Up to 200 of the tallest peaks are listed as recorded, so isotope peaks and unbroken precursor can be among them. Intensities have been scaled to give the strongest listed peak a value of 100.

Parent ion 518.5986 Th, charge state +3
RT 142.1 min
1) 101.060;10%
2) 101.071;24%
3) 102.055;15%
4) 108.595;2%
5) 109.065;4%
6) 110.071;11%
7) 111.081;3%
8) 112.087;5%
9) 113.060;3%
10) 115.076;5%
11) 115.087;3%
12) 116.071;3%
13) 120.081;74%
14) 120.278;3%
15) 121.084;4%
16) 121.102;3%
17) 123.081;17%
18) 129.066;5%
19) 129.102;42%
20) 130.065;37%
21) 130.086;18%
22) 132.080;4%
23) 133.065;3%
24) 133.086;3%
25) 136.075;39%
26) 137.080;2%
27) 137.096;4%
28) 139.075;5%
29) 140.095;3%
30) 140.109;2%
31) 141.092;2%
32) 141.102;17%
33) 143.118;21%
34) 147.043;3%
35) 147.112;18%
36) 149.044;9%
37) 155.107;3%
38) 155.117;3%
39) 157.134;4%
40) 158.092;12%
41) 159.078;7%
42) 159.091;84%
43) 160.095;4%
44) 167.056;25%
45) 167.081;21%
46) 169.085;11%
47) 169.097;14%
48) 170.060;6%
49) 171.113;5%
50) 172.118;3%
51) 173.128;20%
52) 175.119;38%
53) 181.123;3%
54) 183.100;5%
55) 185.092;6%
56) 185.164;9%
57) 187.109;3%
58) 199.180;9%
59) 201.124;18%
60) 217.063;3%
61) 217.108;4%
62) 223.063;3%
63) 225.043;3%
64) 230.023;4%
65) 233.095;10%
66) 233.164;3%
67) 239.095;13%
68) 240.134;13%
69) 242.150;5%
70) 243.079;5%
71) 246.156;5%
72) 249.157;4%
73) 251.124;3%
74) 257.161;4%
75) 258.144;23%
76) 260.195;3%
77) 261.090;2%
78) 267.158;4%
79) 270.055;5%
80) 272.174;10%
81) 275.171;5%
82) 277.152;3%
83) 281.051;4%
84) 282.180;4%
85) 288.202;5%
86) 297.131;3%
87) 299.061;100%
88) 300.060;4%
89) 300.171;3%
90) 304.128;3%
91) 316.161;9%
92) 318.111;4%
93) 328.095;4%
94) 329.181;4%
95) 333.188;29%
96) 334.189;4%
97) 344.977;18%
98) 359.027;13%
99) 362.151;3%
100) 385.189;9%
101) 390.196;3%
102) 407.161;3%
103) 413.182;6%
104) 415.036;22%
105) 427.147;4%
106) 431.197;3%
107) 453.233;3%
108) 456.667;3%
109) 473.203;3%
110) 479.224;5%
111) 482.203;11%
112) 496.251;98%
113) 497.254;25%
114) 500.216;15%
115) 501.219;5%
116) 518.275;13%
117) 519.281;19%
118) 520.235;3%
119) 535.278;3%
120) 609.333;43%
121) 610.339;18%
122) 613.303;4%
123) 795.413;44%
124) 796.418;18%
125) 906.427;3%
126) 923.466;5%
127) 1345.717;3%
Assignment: EMGLSLQWLYSAR
Posterior probability: 99%
Also possible: none found
Formula: C70H108N18O20S | Calculated mass: 1552.7708 Da | Explained intensity: 42% | Cleavages seen: 10 of 12 | Taxon: Homo sapiens | Observed mass: 1552.774 Da | Order taken from the database: E1-M2, S5-L6
Annotation: [(101.071, "imm Q"), (102.055, "a1"), (112.087, "imm R-NH3"), (136.075, "imm Y"), (137.080, "imm Y+i"), (158.092, "y1-NH3"), (159.091, "imm W"), (160.095, "imm W+i"), (175.119, "y1"), (233.095, "a2"), (240.134, "GLS-H2O internal"), (243.079, "b2-H2O"), (246.156, "y2"), (258.144, "GLS internal"), (261.090, "b2"), (316.161, "y3-NH3"), (318.111, "b3"), (329.181, "SLQ internal"), (333.188, "y3"), (334.189, "y3+i"), (413.182, "b4-H2O"), (431.197, "b4"), (453.233, "y7-H2O^2"), (479.224, "y4-NH3"), (496.251, "y4"), (497.254, "y4+i"), (500.216, "b5-H2O"), (501.219, "b5-H2O+i"), (609.333, "y5"), (610.339, "y5+i"), (613.303, "b6-H2O"), (795.413, "y6"), (796.418, "y6+i"), (923.466, "y7")]

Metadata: Taxonomy: Homo sapiens. The sample: strain: primary erythroid progenitor (CFU-E) cells; material: whole cell lysate; clinical group: healthy donor; treatment: unstimulated, growth factor deprived; method: label-free LC-MS/MS, Q Exactive. The peptides result from digestion with trypsin. The data were collected using HCD fragmentation.